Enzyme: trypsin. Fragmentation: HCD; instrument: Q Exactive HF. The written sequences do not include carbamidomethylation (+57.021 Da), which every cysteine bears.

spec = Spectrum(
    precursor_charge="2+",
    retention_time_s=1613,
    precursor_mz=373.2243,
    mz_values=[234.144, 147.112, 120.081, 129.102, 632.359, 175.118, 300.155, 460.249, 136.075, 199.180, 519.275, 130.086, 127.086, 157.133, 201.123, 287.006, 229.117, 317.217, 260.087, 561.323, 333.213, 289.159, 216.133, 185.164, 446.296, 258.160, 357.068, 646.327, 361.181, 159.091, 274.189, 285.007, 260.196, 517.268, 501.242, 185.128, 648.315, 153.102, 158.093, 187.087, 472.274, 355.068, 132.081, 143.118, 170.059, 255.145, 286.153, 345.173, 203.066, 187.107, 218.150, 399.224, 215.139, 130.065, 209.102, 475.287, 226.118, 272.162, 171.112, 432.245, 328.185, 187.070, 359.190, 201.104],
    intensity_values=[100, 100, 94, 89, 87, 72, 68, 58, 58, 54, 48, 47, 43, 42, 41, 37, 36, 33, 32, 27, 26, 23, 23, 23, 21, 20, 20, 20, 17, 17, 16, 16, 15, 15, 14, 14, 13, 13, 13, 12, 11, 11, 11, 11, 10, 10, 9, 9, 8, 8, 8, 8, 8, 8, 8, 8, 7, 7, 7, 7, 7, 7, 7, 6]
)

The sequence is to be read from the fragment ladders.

The 2+ precursor ion, m/z 373.2243, has neutral mass 744.434 Da.

y series | from C-terminus | start H2O + H+ (19.018):
y1 147.112: +128.094 = K
y2 234.144: +87.032 = S
y3 333.213: +99.069 = V
y4 446.296: +113.083 = L/I
y5 561.323: +115.027 = D
y6 632.359: +71.036 = A
How far from the last y ion to MH+? 113.08 = L/I

In the b series, reading runs from the N-terminus and begins at a proton (1.007):
b2 185.128: +184.121 = a gap that fits A + L/I (order open)
b3 300.155: +115.027 = D

The matching sequence is IADLVSK, which has a calculated mass of 744.438 Da. Telling L from I takes more than these masses.

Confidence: secure, 99%
Identified fragments:
129.102,y1-H2O
130.086,y1-NH3
147.112,y1
157.133,a2
185.128,b2
215.139,y4-NH3 2+
216.133,y2-H2O
234.144,y2
272.162,a3
300.155,b3
328.185,internal DLV
333.213,y3
399.224,internal ADLV
446.296,y4
561.323,y5
632.359,y6